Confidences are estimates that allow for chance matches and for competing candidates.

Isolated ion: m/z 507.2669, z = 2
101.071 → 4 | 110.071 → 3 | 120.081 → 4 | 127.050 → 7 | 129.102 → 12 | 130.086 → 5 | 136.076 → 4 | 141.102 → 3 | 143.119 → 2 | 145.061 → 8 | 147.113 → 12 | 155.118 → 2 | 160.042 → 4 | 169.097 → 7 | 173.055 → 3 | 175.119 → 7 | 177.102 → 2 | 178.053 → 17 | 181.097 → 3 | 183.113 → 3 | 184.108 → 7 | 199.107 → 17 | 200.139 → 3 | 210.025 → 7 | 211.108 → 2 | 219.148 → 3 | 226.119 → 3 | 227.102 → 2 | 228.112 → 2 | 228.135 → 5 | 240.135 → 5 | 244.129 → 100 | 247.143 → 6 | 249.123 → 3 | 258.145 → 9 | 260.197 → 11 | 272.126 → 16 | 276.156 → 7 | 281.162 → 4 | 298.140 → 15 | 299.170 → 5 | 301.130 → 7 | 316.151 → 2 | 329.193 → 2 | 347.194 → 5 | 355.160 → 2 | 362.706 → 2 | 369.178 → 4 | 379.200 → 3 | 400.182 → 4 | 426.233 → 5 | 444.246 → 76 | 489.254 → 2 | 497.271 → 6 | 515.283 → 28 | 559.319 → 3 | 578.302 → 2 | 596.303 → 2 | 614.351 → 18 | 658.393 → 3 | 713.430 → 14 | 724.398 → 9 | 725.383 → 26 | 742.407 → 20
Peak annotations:
147.113	y1
276.156	y2
347.194	y3
444.246	y4
515.283	y5
258.145	y5^2
614.351	y6
742.407	y7
173.055	b1
272.126	b2
400.182	b3
129.102	y1-H2O
130.086	y1-NH3
426.233	y4-H2O
497.271	y5-H2O
299.170	y6-NH3^2
724.398	y7-H2O
725.383	y7-NH3
362.706	y7-H2O^2
145.061	a1
244.129	a2
141.102	AP-CO internal
169.097	AP internal
200.139	VQ-CO internal
228.135	VQ internal
240.135	APA internal
298.140	PAE internal
369.178	APAE internal
101.071	imm Q
Best match: (+57.02)-DVQVAPAEK (0.85)
Molecular formula: C43H72N12O16 | Calculated monoisotopic mass: 1012.5189 Da | Source protein: Scm polycomb group protein like 2 (Scml2, B1AVB3) | Protein positions: 348-356

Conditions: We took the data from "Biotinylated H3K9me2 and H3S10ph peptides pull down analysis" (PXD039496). The material is from Mus musculus. Sample conditions: strain: EGFP-SSC cell line; material: spermatogonial stem cell lysate; time: 48 h differentiation co-culture; extract: biotin-streptavidin peptide pull-down, on-bead digest. Digestion was done with trypsin. The spectra were recorded on Orbitrap Fusion Lumos. Note that fragments of known charge are reported as if singly charged.